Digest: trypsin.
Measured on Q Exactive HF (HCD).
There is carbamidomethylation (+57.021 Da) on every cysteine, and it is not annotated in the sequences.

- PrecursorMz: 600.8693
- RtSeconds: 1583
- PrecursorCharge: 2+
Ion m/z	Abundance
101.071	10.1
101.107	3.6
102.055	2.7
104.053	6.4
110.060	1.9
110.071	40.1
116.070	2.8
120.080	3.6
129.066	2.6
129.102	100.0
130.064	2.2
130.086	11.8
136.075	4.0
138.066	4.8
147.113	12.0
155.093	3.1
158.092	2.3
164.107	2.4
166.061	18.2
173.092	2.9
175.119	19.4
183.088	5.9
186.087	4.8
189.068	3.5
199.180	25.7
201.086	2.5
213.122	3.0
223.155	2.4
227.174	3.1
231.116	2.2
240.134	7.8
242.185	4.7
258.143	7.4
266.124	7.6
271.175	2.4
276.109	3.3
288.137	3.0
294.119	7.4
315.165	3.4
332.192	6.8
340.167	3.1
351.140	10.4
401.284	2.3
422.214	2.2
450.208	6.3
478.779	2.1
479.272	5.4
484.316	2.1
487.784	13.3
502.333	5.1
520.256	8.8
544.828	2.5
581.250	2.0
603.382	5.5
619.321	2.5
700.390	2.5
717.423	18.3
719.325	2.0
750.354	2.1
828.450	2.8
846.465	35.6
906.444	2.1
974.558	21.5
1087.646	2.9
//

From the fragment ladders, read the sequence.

Neutral precursor mass: 1199.724 Da, from m/z 600.8693 at charge 2+.

y series, read from the C-terminus, starting from water plus a proton (19.018):
y1 175.119: +156.101 = R
y3 401.284: +226.165 = a mass that would fit L/I + L/I
y4 502.333: +101.049 = T
y5 603.382: +101.049 = T
y6 717.423: +114.041 = N
y7 846.465: +129.042 = E
y8 974.558: +128.093 = K
y9 1087.646: +113.088 = L/I
What remains between the final y ion and the whole peptide (MH+)? 113.09 = L/I

b series, read from the N-terminus, beginning at a proton (1.007):
b2 227.174: +226.167 = a mass that would fit L/I + L/I
b4 484.316: +257.142 = tentatively E + K, or R + T, order unknown

From these steps alone: LLKENTT<226.165>R. L is written for L/I.

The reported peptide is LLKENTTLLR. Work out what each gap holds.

226.165 = LL (calculated 226.168)
The peptide's calculated mass is 1199.724 Da.

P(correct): 99%
Fragment assignments: immonium K (101.107) | immonium E (102.055) | y1-NH3 (158.092) | y1 (175.119) | a2 (199.180) | b2 (227.174) | y2-NH3 (271.175) | y3 (401.284) | y8-H2O(2+) (478.779) | y8-NH3(2+) (479.272) | b4 (484.316) | y8(2+) (487.784) | y4 (502.333) | y5 (603.382) | y6-NH3 (700.390) | y6 (717.423) | y7-H2O (828.450) | y7 (846.465) | y8 (974.558) | y9 (1087.646)